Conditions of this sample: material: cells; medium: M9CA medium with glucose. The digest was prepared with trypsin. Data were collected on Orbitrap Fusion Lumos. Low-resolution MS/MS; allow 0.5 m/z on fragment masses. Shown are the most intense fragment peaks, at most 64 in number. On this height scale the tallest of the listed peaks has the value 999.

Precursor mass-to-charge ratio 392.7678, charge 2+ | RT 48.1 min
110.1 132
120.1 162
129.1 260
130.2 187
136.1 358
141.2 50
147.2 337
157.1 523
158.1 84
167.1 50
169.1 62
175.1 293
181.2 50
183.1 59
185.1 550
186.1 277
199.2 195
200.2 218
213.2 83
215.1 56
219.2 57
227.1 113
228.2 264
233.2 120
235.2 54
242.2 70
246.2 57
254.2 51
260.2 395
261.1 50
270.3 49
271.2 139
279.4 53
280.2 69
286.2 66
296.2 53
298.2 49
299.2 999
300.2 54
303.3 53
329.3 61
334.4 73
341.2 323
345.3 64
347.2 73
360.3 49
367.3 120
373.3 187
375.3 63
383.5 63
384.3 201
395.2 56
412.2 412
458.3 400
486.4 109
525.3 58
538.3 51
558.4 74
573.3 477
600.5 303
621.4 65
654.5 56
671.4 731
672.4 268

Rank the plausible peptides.
IANLIIK
ID confidence: 99%

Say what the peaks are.
129.1 y1-H2O
147.2 y1
157.1 a2
167.1 b2-H2O
185.1 b2
242.2 y2-H2O
260.2 y2
271.2 a3
299.2 b3
373.3 y3
395.2 b4-NH3
412.2 b4
486.4 y4
525.3 b5
600.5 y5
621.4 b6-NH3
654.5 y6-NH3
671.4 y6
672.4 y6 iso1

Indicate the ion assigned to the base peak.
The ion b3 gives the peak at m/z 299.2; it corresponds to the first 3 residues (IAN), charge 1+.

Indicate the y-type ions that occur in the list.
y1, y2, y3, y4, y5 and y6.

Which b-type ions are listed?
b2, b3, b4 and b5.

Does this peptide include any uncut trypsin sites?
There are none.